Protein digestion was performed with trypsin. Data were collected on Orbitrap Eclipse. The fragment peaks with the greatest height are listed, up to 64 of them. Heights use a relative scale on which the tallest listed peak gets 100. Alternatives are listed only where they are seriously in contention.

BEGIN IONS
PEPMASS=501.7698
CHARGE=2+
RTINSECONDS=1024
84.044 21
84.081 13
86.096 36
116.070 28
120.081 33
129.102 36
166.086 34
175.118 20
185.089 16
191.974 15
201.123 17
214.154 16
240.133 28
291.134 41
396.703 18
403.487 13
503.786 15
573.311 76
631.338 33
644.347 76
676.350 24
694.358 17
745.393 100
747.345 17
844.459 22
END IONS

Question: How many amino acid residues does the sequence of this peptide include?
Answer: Number of residues: 10.

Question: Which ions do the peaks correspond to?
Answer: 745.393 y7 | 644.347 y6 | 573.311 y5 | 86.096 Imm-L/I | 240.133 b3-H2O | 844.459 y8 | 175.118 y1 | 201.123 internal-VT

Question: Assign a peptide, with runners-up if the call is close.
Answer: ASVTAGINNR (confidence 0.99)

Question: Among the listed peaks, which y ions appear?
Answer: y1, y5, y6, y7 and y8.

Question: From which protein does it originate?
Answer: signal-recognition-particle GTPase (TGME49_313100, A0A125YIZ8), residues 54 to 63.